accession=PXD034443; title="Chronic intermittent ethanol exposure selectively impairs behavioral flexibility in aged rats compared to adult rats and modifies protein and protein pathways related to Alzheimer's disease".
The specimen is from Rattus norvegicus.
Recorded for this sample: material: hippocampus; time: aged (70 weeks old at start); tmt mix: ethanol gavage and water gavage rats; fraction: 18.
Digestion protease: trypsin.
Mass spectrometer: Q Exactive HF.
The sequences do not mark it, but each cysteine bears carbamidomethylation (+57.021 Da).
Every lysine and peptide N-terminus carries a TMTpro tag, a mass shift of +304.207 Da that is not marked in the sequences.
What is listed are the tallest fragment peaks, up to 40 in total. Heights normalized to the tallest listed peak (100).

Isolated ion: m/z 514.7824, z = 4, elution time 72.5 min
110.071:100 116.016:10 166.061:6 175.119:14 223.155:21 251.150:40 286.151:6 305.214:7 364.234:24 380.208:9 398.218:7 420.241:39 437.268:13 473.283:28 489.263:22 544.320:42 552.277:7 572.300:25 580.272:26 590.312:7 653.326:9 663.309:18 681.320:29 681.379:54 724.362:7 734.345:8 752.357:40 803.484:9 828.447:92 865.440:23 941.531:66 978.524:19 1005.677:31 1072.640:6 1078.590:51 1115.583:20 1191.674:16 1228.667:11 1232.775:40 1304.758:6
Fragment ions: 175.119 y_1+ +R; 473.283 y_4+ +AVQ; 544.320 y_5+ +A; 681.379 y_6+ +H; 828.447 y_7+ +F; 941.531 y_8+ +L; 1078.590 y_9+ +H; 1191.674 y_10+ +L; 1304.758 y_11+ +L; 420.241 b_1+ +D; 580.272 b_2+ +C; 681.320 b_3+ +T; 752.357 b_4+ +A; 865.440 b_5+ +L; 978.524 b_6+ +L; 1115.583 b_7+ +H; 1228.667 b_8+ +L; 286.151 y_2-NH3+; 663.309 b_3-H2O+; 734.345 b_4-H2O+; 552.277 a_2+; 653.326 a_3+; 724.362 a_4+; 223.155 internal LH-CO; 251.150 internal LH; 364.234 internal LLH; 398.218 internal HLF; 110.071 imm(H); 305.214 whole tag
Peptide call: DCTALLHLFHAAVQR (firm, 99%)
Precursor error: -0.2 ppm | Bond coverage: 12 of 14 | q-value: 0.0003 | Taxon: Rattus norvegicus | Measured neutral mass: 2055.100 Da